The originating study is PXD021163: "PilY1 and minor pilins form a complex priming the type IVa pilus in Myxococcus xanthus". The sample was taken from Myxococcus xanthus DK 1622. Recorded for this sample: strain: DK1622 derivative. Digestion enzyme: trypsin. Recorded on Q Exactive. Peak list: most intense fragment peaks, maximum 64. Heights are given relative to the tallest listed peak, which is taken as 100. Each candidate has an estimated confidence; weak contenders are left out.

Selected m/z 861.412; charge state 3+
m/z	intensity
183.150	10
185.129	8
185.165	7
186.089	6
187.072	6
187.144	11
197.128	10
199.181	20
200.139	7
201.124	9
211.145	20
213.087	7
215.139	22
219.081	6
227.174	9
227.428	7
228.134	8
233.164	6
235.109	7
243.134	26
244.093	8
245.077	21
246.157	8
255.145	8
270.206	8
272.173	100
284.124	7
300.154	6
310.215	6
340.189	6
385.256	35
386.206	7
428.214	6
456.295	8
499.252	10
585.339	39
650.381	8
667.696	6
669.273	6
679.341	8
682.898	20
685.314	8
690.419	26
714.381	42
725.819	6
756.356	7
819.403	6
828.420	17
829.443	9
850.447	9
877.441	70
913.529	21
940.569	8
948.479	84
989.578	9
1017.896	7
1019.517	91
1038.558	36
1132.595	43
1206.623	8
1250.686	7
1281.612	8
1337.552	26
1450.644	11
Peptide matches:
  LENAADASASYDELLAAYEEALPR 0.99
Modified residues: none
Formula: C112H172N28O42
Monoisotopic mass: 2581.2184 Da
Matched intensity: 67%
Bond coverage: 14 of 23
Measured neutral mass: 2581.214 Da
Labelled peaks: internal LP-CO 183.150 | internal LA 185.129 | internal NA 186.089 | internal AD 187.072 | internal LL-CO 199.181 | internal LP 211.145 | a2+ 215.139 | internal LL 227.174 | internal AY 235.109 | b2+ 243.134 | internal EN 244.093 | internal DE 245.077 | y2-NH3+ 255.145 | y2+ 272.173 | y3+ 385.256 | b4+ 428.214 | y4+ 456.295 | b5+ 499.252 | y5+ 585.339 | b7+ 685.314 | y6+ 714.381 | y7+ 877.441 | y8+ 948.479 | y9+ 1019.517 | y10+ 1132.595 | b13+ 1337.552 | b14+ 1450.644